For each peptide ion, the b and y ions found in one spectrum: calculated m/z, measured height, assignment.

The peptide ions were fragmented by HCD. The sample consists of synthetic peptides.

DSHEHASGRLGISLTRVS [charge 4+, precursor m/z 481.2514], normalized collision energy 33
[106.050]=100 <y1>
[203.066]=26 <b2>
[288.179]=3 <y5²⁺>
[303.617]=25 <b5²⁺>
[339.136]=7 <b6²⁺>
[340.125]=5 <b3>
[361.219]=3 <y3>
[382.652]=2 <b7²⁺>
[383.179]=2 <b11³⁺>
[420.874]=2 <b12³⁺>
[449.885]=4 <b13³⁺>
[462.267]=45 <y4>
[469.168]=10 <b4>
[485.279]=8 <y14³⁺>
[528.294]=8 <y15³⁺>
[573.980]=35 <y16³⁺>
[575.351]=18 <y5>
[579.851]=22 <y11²⁺>
[602.990]=14 <y17³⁺>
[606.227]=12 <b5>
[623.367]=79 <y12²⁺>
[630.808]=6 <b12²⁺>
[658.886]=58 <y13²⁺>
[662.383]=21 <y6>
[674.324]=11 <b13²⁺>
[727.415]=19 <y14²⁺>
[791.937]=5 <y15²⁺>

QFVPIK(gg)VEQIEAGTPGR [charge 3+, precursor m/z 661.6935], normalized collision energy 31
[165.100]=2 <y3²⁺>
[175.119]=6 <y1>
[276.134]=41 <b2>
[329.193]=39 <y3>
[375.203]=42 <b3>
[430.241]=7 <y4>
[487.262]=49 <y5>
[558.299]=71 <y6>
[687.342]=96 <y7>
[699.870]=19 <y12²⁺>
[756.412]=7 <y13²⁺>
[800.426]=52 <y8>
[804.939]=100 <y14²⁺>
[854.473]=18 <y15²⁺>
[928.485]=29 <y9>
[1057.527]=36 <y10>
[1156.596]=22 <y11>
[1398.734]=5 <y12>

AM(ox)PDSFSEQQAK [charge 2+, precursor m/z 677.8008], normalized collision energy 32
[147.113]=5 <y1>
[218.150]=5 <y2>
[219.080]=17 <b2>
[346.208]=4 <y3>
[474.267]=9 <y4>
[568.765]=41 <y10²⁺>
[603.310]=7 <y5>
[642.282]=1 <y11²⁺>
[690.342]=24 <y6>
[837.410]=13 <y7>
[924.442]=36 <y8>
[1039.469]=19 <y9>
[1136.522]=100 <y10>